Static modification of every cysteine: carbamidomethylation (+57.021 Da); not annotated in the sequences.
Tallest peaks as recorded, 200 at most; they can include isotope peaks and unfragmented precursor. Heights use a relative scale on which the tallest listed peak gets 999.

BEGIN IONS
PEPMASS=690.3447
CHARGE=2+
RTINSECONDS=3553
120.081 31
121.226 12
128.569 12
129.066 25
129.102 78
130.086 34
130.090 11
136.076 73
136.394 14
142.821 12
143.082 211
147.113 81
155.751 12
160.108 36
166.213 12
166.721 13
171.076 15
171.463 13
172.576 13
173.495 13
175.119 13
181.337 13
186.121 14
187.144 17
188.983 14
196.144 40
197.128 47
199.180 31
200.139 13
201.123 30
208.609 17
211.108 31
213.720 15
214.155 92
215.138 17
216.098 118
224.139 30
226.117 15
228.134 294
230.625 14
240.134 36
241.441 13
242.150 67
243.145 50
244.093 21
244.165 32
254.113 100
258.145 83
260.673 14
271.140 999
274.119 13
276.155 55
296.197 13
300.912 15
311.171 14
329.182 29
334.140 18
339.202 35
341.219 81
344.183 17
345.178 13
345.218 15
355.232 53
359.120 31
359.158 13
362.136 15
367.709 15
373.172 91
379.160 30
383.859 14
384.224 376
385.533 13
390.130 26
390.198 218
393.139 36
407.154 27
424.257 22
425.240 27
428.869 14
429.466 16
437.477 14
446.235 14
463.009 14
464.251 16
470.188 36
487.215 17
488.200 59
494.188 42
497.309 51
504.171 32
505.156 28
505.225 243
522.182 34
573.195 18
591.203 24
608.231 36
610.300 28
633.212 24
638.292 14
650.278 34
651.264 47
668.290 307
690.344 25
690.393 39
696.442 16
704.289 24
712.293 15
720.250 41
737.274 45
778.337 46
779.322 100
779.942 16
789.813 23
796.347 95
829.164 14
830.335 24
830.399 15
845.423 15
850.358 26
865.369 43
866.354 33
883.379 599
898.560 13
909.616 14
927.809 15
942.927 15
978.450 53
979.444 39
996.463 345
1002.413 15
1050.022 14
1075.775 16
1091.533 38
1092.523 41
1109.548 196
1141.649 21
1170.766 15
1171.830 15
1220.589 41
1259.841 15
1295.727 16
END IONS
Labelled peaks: 147.113 y1 +K, 276.155 y2 +E, 390.198 y3 +N, 505.225 y4 +D, 668.290 y5 +Y, 796.347 y6 +Q, 883.379 y7 +S, 996.463 y8 +L, 1109.548 y9 +L, 143.082 b1 +(carb)-V, 271.140 b2 +Q, 384.224 b3 +L, 497.309 b4 +L, 129.102 y1-H2O, 130.086 y1-NH3, 258.145 y2-H2O, 373.172 y3-NH3, 487.215 y4-H2O, 488.200 y4-NH3, 650.278 y5-H2O, 651.264 y5-NH3, 778.337 y6-H2O, 779.322 y6-NH3, 865.369 y7-H2O, 866.354 y7-NH3, 978.450 y8-H2O, 1091.533 y9-H2O, 1092.523 y9-NH3, 1220.589 y10-NH3, 610.300 y10-H2O(2+), 254.113 b2-NH3, 243.145 a2, 690.344 prec(2+), 201.123 int(LS), 214.155 int(QL-CO), 216.098 int(SQ), 242.150 int(QL), 244.093 int(NE), 311.171 int(LSQ-H2O), 329.182 int(LSQ), 355.232 int(QLL), 359.120 int(DNE), 379.160 int(SQY), 393.139 int(YDN), 407.154 int(QYD), 494.188 int(SQYD), 522.182 int(YDNE), 136.076 imm Y
Putative peptide: (carb)-VQLLSQYDNEK - 0.99
PTMs: carbamylation on the N-terminus; Formula: C59H94N16O22; Theoretical neutral mass: 1378.6729 Da; Backbone bonds with an ion: 10 of 10; Organism: Homo sapiens; Precursor neutral mass: 1378.675 Da

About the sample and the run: The sample was prepared from Homo sapiens. Sample details: clinical group: histologically normal; time: adult; material: CD4+ T cells; extract: basic reversed-phase peptide fractionation; method: basic reversed-phase fractionation, LTQ Orbitrap Elite; fraction: 04. Digest: trypsin. Fragmentation | HCD.